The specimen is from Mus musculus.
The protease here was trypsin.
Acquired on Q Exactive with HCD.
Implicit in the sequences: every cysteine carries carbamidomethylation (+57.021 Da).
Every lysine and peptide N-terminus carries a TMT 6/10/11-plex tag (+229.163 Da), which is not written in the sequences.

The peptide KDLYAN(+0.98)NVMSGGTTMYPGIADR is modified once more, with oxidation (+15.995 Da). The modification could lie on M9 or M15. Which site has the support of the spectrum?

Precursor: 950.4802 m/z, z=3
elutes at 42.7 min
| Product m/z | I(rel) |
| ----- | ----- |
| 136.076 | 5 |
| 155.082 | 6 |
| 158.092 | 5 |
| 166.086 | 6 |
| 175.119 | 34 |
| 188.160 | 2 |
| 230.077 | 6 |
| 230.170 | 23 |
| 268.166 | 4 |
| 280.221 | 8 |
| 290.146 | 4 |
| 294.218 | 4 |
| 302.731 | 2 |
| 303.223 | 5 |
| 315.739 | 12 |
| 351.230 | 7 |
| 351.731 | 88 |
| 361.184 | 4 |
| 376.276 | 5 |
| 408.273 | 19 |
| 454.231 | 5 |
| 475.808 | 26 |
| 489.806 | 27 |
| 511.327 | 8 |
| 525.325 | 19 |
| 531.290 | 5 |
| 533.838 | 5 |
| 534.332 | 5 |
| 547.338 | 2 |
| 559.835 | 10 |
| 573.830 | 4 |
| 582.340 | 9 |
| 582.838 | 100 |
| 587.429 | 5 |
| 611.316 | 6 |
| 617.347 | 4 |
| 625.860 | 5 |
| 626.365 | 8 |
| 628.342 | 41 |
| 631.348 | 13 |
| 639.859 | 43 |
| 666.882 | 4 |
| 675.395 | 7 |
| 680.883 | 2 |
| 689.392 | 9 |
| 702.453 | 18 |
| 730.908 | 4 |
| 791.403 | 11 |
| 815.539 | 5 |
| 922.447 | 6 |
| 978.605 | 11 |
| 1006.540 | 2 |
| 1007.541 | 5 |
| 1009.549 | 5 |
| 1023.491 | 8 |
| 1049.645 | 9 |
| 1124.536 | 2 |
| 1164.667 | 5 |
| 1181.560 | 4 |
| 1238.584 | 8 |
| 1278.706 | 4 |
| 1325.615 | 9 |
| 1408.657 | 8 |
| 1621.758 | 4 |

KDLYAN(+0.98)NVM(+15.99)SGGTTMYPGIADR, modified at M9. The signal assigned to y9 at 1023.491, y12 at 1238.584 and y13 at 1325.615 is compatible with M9 and not with M15.

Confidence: 98%
Peak labels: y1 = 175.119, y2 = 290.146, y3 = 361.184, y5 = 531.290, y6 = 628.342, y7 = 791.403, y8 = 922.447, y9 = 1023.491, y10 = 1124.536, y11 = 1181.560, y12 = 1238.584, y13 = 1325.615, b1 = 587.429, b1++ = 294.218, b2 = 702.453, b2++ = 351.731, b3 = 815.539, b3++ = 408.273, b4 = 978.605, b4++ = 489.806, b5 = 1049.645, b5++ = 525.325, b6 = 1164.667, b6++ = 582.838, b7 = 1278.706, b7++ = 639.859, b8++ = 689.392, y1-NH3 = 158.092, y6-NH3 = 611.316, y14-CH4SO = 1408.657, y16-CH4SO = 1621.758, b6-H2O++ = 573.830, b7-NH3++ = 631.348, b8-NH3++ = 680.883, internal-PG = 155.082, internal-N(+0.98)N = 230.077, internal-PGI = 268.166, internal-PGIAD = 454.231, imm Y = 136.076, cleaved tag = 230.170